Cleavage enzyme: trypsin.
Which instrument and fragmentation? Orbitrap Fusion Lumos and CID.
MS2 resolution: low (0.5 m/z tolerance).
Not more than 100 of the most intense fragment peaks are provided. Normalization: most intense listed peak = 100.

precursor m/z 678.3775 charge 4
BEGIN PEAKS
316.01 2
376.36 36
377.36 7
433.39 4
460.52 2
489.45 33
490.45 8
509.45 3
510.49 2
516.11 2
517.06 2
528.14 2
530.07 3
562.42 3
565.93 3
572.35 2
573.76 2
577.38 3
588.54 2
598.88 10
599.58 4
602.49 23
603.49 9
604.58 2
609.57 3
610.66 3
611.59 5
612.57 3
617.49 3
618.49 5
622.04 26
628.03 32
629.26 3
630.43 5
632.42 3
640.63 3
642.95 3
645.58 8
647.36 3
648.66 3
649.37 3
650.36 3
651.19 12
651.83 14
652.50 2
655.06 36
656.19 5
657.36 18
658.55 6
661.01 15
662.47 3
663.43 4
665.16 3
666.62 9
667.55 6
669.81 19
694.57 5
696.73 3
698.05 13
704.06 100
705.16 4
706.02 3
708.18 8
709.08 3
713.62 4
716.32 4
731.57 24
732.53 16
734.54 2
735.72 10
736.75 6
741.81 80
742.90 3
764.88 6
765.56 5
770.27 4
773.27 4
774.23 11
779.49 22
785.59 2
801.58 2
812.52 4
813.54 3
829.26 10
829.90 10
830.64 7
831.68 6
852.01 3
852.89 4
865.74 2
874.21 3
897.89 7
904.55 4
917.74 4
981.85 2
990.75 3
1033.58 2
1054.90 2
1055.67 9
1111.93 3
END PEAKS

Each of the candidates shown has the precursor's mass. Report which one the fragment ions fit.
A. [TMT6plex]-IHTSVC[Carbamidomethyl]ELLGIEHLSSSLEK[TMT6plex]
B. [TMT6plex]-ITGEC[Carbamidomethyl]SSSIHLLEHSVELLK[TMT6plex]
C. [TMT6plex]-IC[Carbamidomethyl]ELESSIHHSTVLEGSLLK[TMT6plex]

Answer: B

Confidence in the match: 0.99
What each peak is: y1 at 376.36, y1 isotope at 377.36, y2 at 489.45, y2 isotope at 490.45, b14³⁺ at 598.88, y3 at 602.49, y3 isotope at 603.49, b15³⁺ at 628.03, b4 at 630.43, b10²⁺ at 651.19, b16³⁺ at 661.01, b17³⁺ at 704.06, y4 at 731.57, b18³⁺ at 741.81, y11²⁺ at 774.23, b19³⁺ at 779.49, b13²⁺ at 829.26